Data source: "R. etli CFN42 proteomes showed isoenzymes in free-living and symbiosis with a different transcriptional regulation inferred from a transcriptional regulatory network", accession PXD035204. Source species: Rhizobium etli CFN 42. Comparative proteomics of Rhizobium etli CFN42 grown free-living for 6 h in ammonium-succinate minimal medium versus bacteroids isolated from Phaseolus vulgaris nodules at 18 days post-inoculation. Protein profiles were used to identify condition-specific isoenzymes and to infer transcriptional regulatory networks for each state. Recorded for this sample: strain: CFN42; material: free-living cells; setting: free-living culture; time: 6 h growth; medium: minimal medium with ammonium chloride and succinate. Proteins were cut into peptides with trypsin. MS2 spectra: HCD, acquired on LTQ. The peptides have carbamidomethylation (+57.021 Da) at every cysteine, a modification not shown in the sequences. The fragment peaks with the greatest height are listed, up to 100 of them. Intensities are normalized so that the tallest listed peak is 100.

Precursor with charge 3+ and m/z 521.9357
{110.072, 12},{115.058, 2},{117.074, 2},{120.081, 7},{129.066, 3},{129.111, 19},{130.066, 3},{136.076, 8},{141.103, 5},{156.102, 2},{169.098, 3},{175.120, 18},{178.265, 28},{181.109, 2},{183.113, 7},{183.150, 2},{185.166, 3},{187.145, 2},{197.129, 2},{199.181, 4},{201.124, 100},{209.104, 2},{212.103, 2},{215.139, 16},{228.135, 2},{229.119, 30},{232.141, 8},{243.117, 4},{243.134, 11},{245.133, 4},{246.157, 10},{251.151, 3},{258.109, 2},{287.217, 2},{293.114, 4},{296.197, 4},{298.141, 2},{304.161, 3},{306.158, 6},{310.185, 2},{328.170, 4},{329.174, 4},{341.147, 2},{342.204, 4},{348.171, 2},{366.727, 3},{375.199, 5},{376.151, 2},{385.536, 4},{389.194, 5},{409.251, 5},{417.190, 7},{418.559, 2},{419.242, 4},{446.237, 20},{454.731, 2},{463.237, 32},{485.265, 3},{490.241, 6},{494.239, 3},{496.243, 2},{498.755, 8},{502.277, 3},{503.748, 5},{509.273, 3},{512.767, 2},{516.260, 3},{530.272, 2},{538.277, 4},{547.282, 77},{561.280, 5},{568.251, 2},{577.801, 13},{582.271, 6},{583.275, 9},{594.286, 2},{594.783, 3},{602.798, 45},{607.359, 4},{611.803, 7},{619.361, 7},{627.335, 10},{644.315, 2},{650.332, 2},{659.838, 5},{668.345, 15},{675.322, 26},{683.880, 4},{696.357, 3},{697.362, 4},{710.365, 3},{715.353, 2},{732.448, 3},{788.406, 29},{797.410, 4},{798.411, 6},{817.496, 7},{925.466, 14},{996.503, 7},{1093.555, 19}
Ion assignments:
  110.072 immonium H
  141.103 internal PA-CO
  169.098 internal PA
  175.120 y1
  181.109 internal AH-CO
  201.124 a2
  209.104 internal AH
  215.139 internal IE-CO
  228.135 internal LN
  229.119 b2
  243.134 internal IE
  251.151 internal HL
  298.141 internal EPA
  304.161 y2
  306.158 internal PAH
  342.204 b3
  419.242 internal PAHL
  463.237 y7++
  490.241 y3
  498.755 y8++
  516.260 precursor-NH3+++
  538.277 y9-H2O++
  547.282 y9++
  561.280 y4
  602.798 y10-H2O++
  611.803 y10++
  659.838 y11-NH3++
  668.345 y11++
  675.322 y5
  788.406 y6
  925.466 y7
  996.503 y8
  1093.555 y9
Leading candidate: DLIEPAHLNAWER
Probability correct: 99%
Modified residues: none | Formula: C70H106N20O21 | Mass error: +0.7 ppm | Protein's organism: Rhizobium etli | Observed mass: 1562.785 Da | Order not fixed by the main ion series: D1-L2